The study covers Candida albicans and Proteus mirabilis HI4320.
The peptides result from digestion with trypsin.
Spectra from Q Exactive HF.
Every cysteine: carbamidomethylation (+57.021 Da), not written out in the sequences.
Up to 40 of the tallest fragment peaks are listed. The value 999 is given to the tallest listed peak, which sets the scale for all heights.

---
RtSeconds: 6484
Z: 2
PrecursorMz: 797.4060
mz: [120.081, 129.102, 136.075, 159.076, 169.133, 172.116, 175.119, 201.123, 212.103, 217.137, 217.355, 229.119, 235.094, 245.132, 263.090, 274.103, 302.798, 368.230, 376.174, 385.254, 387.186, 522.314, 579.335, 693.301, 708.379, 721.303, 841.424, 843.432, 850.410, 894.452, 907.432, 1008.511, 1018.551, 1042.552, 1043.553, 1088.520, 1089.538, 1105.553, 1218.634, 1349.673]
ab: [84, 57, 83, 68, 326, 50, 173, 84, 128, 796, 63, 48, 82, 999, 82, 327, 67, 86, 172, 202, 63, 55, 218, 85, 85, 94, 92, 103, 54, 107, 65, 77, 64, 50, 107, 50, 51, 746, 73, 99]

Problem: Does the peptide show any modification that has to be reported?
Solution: No, nothing to report.

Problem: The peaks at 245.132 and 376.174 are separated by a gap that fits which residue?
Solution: Subtraction gives 131.042, which matches the residue mass of methionine (M) (131.040).

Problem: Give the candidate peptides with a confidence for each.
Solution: IMMLPNWEGHPLR (near certain)

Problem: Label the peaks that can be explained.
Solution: y1 (175.12), internal-PN (212.10), a2 (217.14), internal-MM-28 (235.09), b2 (245.13), internal-MM (263.09), y3-17 (368.23), b3 (376.17), y3 (385.25), y4 (522.31), y5 (579.34), y6 (708.38), internal-PNWEGH (721.30), y7 (894.45), y8 (1008.51), y9-17 (1088.52), y9 (1105.55), y10 (1218.63), y11 (1349.67)